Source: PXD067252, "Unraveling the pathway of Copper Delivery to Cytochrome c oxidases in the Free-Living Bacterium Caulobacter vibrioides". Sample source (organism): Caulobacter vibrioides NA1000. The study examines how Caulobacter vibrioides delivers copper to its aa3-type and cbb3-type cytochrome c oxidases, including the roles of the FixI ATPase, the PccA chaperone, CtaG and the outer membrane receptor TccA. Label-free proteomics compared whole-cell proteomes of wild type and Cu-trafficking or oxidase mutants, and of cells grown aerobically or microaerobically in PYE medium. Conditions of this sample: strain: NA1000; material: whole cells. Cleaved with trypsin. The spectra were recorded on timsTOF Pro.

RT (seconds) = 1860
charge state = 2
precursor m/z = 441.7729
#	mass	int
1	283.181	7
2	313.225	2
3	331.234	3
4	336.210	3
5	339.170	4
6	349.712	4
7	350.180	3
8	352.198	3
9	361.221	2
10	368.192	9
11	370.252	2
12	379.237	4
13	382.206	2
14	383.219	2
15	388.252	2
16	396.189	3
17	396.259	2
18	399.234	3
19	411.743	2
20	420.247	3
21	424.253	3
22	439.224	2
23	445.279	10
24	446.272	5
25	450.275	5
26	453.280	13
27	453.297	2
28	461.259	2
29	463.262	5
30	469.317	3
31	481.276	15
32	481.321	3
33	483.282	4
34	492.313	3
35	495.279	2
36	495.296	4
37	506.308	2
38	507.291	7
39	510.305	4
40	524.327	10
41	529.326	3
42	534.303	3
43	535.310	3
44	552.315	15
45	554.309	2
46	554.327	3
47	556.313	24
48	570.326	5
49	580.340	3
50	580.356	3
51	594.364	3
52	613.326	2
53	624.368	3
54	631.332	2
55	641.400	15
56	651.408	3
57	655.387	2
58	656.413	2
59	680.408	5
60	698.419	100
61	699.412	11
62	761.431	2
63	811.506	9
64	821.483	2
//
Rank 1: ALGLT[Dehydrated]GGLAK
Match probability: 0.90
Not ruled out: none
Mods: dehydration on T5
Molecular formula: C40H71N11O11
Theoretical neutral mass: 881.5335 Da
Cleavages seen: 6 of 9
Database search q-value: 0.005
Source protein: Succinate--CoA ligase [ADP-forming] subunit beta (sucC, B8GYZ1)
Protein positions: 176-185
Precursor neutral mass: 881.531 Da
Assigned peaks:
313.225: y3-18
331.234: y3
349.712: y8^2+
388.252: y4
445.279: y5
495.296: b6
510.305: y6-18
534.303: b7-18
552.315: b7
624.368: y7-17
641.400: y7
680.408: y8-18
698.419: y8
811.506: y9